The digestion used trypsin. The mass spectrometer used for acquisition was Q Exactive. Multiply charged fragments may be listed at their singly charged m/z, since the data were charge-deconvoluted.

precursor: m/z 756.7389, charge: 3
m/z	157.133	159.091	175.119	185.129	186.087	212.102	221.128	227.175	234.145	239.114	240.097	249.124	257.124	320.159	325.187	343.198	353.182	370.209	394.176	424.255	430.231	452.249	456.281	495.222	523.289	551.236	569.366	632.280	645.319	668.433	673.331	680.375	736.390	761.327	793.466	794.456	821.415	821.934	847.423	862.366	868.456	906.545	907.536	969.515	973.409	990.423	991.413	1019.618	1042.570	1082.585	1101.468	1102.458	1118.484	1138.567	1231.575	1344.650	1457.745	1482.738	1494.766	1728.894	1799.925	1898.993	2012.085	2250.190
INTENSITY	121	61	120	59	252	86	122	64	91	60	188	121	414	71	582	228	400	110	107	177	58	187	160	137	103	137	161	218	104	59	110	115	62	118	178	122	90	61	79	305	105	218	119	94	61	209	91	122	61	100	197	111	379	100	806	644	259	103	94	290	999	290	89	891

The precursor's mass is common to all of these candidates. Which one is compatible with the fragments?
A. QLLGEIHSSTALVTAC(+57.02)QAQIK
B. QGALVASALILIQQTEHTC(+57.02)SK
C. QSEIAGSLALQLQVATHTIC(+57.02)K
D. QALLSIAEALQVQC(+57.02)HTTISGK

B, QGALVASALILIQQTEHTC(+57.02)SK. The counts of b and y ions that match are 0 for A, 18 for B, 0 for C and 0 for D.

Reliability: firm
Explained peaks: {"157.133": "int(AL-CO)", "185.129": "int(AL)", "186.087": "b2", "227.175": "int(LI)", "234.145": "y2", "239.114": "b3-H2O", "240.097": "b3-NH3", "257.124": "b3", "343.198": "int(ASAL)", "353.182": "b4-NH3", "370.209": "b4", "394.176": "y3", "452.249": "b5-NH3", "495.222": "y4", "523.289": "b6-NH3", "551.236": "y9-NH3++", "632.280": "y5", "680.375": "b8-H2O", "761.327": "y6", "793.466": "b9-H2O", "862.366": "y7", "906.545": "b10-H2O", "907.536": "b10-NH3", "973.409": "y8-NH3", "990.423": "y8", "1019.618": "b11-H2O", "1101.468": "y9-NH3", "1118.484": "y9", "1231.575": "y10", "1344.650": "y11", "1457.745": "y12", "1728.894": "y15", "1799.925": "y16", "1898.993": "y17", "2012.085": "y18"}